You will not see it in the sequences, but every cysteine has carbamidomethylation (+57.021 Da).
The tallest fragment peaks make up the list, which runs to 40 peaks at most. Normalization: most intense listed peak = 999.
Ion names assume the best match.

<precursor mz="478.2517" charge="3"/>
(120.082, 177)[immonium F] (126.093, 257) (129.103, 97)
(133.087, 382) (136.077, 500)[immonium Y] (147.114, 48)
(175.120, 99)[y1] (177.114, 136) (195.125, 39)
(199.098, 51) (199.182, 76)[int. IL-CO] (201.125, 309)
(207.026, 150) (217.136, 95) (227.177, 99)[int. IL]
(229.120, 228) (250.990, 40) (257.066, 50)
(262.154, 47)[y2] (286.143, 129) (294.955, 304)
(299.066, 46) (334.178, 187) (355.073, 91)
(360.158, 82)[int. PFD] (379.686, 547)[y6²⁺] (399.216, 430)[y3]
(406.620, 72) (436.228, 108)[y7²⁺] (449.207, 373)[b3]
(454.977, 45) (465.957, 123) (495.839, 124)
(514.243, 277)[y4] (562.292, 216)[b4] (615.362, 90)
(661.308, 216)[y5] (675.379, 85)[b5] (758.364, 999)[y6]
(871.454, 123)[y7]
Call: (+43.01)-YKNILPFDHSR (0.99)
Modified residues: carbamylation on the N-terminus | Molecular formula: C65H97N19O18 | Mass error: +5.1 ppm | Bonds covered: 8 of 10 | Precursor neutral mass: 1431.733 Da | Residues whose order the peaks leave open: Y1-N3

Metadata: The sample was obtained from Homo sapiens. Digestion enzyme: trypsin. The peptide ions were fragmented by HCD.